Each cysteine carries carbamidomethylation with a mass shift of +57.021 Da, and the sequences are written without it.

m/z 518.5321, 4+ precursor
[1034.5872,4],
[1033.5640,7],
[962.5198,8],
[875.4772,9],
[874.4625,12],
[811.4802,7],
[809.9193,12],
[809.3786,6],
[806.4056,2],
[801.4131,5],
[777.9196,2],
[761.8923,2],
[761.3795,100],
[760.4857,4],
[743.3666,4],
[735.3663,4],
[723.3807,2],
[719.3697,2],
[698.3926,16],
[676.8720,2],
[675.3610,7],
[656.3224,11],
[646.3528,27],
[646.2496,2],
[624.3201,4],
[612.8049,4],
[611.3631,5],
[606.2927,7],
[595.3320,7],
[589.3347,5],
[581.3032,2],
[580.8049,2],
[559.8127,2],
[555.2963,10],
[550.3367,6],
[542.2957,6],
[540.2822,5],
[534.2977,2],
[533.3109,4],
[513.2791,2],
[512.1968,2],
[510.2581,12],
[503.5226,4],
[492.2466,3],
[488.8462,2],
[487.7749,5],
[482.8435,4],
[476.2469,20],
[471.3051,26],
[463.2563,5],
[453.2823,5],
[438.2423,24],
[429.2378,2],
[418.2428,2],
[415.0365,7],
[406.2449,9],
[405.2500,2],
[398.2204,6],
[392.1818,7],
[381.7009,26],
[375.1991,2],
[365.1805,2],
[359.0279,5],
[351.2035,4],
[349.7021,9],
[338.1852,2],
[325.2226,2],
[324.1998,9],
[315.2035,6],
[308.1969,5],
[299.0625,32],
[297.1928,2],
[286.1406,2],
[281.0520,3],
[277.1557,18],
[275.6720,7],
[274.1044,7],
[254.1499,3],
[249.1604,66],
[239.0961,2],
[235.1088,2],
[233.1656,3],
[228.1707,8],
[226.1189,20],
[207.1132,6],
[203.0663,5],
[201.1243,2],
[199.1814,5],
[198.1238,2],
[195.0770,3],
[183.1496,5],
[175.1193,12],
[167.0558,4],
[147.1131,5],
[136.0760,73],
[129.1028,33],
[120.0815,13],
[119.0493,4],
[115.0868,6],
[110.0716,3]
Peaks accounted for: 175.1193 (y1 +R), 471.3051 (y4 +PAK), 675.3610 (y6 +GM(+15.99)), 338.1852 (y6²⁺), 381.7009 (y7²⁺ +S), 875.4772 (y8 +L), 438.2423 (y8²⁺), 555.2963 (y10²⁺ +AY), 612.8049 (y11²⁺ +D), 656.3224 (y12²⁺ +S), 809.9193 (y15²⁺ +PPL), 540.2822 (y15³⁺), 228.1707 (b2 +VK), 325.2226 (b3 +P), 453.2823 (b4 +Q), 550.3367 (b5 +P), 275.6720 (b5²⁺), 324.1998 (b6²⁺ +P), 962.5198 (b9 +LSD), 1033.5640 (b10 +A), 611.3631 (y6-CH4SO), 698.3926 (y7-CH4SO), 349.7021 (y7-CH4SO²⁺), 811.4802 (y8-CH4SO), 406.2449 (y8-CH4SO²⁺), 429.2378 (y8-H2O²⁺), 580.8049 (y11-CH4SO²⁺), 624.3201 (y12-CH4SO²⁺), 777.9196 (y15-CH4SO²⁺), 801.4131 (y15-NH3²⁺), 308.1969 (b3-NH3), 533.3109 (b5-NH3), 646.3528 (b12-H2O²⁺), 198.1238 (internal PQ-CO), 201.1243 (internal LS), 203.0663 (internal SD), 207.1132 (internal AY-CO), 226.1189 (internal PQ), 235.1088 (internal AY), 249.1604 (internal YL-CO), 274.1044 (internal SDA), 277.1557 (internal YL), 297.1928 (internal PAK), 510.2581 (internal PPLSD), 136.0760 (imm Y), 581.3032 (y11-CH4SO²⁺ iso1)
Candidate sequences:
#1 VKPQPPLSDAYLSGM(+15.99)PAKR - 99%
Calculated monoisotopic mass: 2070.0932 Da
Error: +2.9 ppm
Intensity explained: 57%
Source protein: Large proline-rich protein BAG6 (BAG6, P46379)
Residues whose order the peaks leave open: V1-K2, G14-M15, P16-K18

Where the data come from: Organism of origin: Homo sapiens. Proteolysis was carried out with trypsin. Note that fragmentation was by HCD.